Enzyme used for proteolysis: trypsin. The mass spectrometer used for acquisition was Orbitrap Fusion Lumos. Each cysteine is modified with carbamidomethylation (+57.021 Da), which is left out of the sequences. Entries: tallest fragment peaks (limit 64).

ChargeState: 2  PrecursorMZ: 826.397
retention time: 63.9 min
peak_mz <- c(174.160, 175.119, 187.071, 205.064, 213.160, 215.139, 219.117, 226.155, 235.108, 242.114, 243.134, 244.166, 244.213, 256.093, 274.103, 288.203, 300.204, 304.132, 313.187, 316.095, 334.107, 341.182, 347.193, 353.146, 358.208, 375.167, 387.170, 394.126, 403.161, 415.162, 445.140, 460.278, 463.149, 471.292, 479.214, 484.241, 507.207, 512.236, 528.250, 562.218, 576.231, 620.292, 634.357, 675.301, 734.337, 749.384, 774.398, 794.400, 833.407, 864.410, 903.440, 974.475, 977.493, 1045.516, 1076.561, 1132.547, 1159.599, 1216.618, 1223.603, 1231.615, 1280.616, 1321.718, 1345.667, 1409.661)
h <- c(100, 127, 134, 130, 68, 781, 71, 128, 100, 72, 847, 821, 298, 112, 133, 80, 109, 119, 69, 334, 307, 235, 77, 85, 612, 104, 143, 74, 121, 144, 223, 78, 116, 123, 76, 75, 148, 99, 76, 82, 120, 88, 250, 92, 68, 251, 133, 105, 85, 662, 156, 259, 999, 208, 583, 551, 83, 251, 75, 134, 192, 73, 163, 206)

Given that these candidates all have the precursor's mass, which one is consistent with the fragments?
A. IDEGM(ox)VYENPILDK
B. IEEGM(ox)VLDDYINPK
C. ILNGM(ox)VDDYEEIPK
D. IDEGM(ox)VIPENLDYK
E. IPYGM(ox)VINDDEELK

It is B, IEEGM(ox)VLDDYINPK. b and y ions with a match: 1 for A, 14 for B, 1 for C, 1 for D and 0 for E.

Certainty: firm
What each peak is: int EG = 187.071 | int GM(ox) = 205.064 | int VL = 213.160 | a2+ = 215.139 | y2-H2O+ = 226.155 | b2+ = 243.134 | y2+ = 244.166 | int GM(ox)V = 304.132 | int EGM(ox)-H2O = 316.095 | int EGM(ox) = 334.107 | y3-NH3+ = 341.182 | y3+ = 358.208 | int DDY = 394.126 | int EEGM(ox) = 463.149 | y4+ = 471.292 | int LDDY = 507.207 | b5-CH4SO+ = 512.236 | b5+ = 576.231 | y5+ = 634.357 | b6+ = 675.301 | y6+ = 749.384 | p-CH4SO++ = 794.400 | y7+ = 864.410 | y8+ = 977.493 | y9+ = 1076.561 | y10-CH4SO+ = 1159.599 | y11-CH4SO+ = 1216.618 | y10+ = 1223.603 | y11+ = 1280.616 | y12-CH4SO+ = 1345.667 | y12+ = 1409.661